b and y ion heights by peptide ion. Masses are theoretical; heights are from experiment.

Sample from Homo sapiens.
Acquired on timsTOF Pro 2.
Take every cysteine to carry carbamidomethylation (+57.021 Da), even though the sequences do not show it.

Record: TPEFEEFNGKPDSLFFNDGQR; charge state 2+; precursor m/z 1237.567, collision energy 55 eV
{360.199, 598} [y3]
{475.226, 653} [y4]
{589.269, 480} [y5]
{733.304, 551} [b6]
{736.337, 378} [y6]
{880.372, 181} [b7]
{994.415, 448} [b8]
{1083.522, 527} [y9]
{1179.532, 417} [b10]
{1198.549, 275} [y10]
{1295.601, 999} [y11]

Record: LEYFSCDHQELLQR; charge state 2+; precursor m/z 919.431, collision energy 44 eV
{243.134, 999} [b2]
{303.178, 500} [y2]
{529.346, 591} [y4]
{658.388, 697} [y5]
{786.447, 371} [y6]
{923.506, 225} [y7]
{1052.414, 220} [b8]
{1198.563, 280} [y9]
{1595.727, 275} [y12]

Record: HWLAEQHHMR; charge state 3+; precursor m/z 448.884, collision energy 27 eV
{383.188, 311} [b6(2+)]
{419.193, 896} [y6(2+)]
{443.218, 347} [y3]
{451.717, 165} [b7(2+)]
{508.267, 999} [b4]
{511.253, 999} [y8(2+)]
{580.277, 646} [y4]
{604.293, 889} [y9(2+)]
{637.309, 828} [b5]
{708.336, 737} [y5]
{765.368, 542} [b6]
{837.378, 439} [y6]
{902.427, 554} [b7]
{908.416, 390} [y7]
{1021.500, 695} [y8]

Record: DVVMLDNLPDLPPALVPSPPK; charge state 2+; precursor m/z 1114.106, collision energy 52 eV
{341.218, 701} [y3]
{445.212, 978} [b4]
{525.303, 999} [y5]
{558.296, 850} [b5]
{673.323, 390} [b6]
{787.365, 794} [b7]
{900.450, 652} [b8]
{905.545, 177} [y9]
{1002.598, 779} [y10]
{1115.682, 333} [y11]
{1322.666, 376} [b12]

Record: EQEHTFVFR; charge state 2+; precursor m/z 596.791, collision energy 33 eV
{322.187, 999} [y2]
{421.256, 772} [y3]
{524.210, 411} [b4]
{568.324, 472} [y4]
{625.258, 343} [b5]
{669.372, 711} [y5]
{806.431, 423} [y6]
{871.394, 552} [b7]
{935.473, 533} [y7]

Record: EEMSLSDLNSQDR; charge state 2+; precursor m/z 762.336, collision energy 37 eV
{259.092, 435} [b2]
{390.133, 504} [b3]
{418.204, 381} [y3]
{505.237, 999} [y4]
{590.249, 425} [b5]
{619.279, 752} [y5]
{732.363, 692} [y6]
{792.308, 292} [b7]
{847.390, 549} [y7]
{934.422, 761} [y8]
{1047.506, 742} [y9]
{1134.539, 321} [y10]
{1265.579, 267} [y11]

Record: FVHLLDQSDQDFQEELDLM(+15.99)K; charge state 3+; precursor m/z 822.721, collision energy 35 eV
{294.148, 648} [y2]
{470.748, 680} [b8(2+)]
{497.287, 856} [b4]
{522.259, 505} [y4]
{584.781, 701} [y9(2+)]
{592.291, 999} [b10(2+)]
{610.371, 994} [b5]
{635.343, 701} [y5]
{706.324, 547} [y11(2+)]
{764.386, 250} [y6]
{787.368, 478} [b13(2+)]
{851.889, 638} [b14(2+)]
{853.457, 903} [b7]
{871.383, 399} [y14(2+)]
{893.428, 935} [y7]
{940.489, 425} [b8]
{1021.487, 250} [y8]
{1055.516, 537} [b9]
{1168.555, 494} [y9]
{1183.574, 340} [b10]
{1283.582, 505} [y10]
{1298.601, 468} [b11]